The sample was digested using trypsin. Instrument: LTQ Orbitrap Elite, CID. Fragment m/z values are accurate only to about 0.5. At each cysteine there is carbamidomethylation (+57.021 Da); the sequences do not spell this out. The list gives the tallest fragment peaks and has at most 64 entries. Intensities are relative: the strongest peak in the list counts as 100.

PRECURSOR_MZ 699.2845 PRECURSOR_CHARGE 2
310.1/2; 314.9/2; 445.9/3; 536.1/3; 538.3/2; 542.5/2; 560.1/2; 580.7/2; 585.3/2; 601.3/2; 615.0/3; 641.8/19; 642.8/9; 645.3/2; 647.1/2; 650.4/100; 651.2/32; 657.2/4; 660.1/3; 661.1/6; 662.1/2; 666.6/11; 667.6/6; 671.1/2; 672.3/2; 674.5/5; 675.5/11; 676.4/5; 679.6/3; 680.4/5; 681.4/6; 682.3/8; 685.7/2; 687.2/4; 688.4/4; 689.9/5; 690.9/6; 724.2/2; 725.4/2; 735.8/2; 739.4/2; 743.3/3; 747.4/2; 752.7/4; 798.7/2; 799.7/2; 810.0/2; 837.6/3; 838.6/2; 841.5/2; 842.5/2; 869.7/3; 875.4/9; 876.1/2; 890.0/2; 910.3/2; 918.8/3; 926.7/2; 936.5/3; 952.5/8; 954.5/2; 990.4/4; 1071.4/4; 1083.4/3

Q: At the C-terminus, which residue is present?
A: Lysine [K].

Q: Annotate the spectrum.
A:
* 310.1 = y2+
* 538.3 = y4+
* 952.5 = y7+
* 1083.4 = y8+
* 560.1 = b4+
* 657.2 = b5-NH3+
* 990.4 = b8-H3PO4+
* 1071.4 = b8-NH3+
* 650.4 = precursor-H3PO4++

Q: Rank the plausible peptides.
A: S(ph)FMNNWEVYK
Estimated probability: 99%

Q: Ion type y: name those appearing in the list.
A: y2, y4, y7 and y8.

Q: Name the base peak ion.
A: The peak at m/z 650.4 is assigned to precursor-H3PO4++, which represents the whole peptide after loss of phosphoric acid.

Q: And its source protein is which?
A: ATP-dependent 6-phosphofructokinase, muscle type (Pfkm, P47857), residues 377 to 386.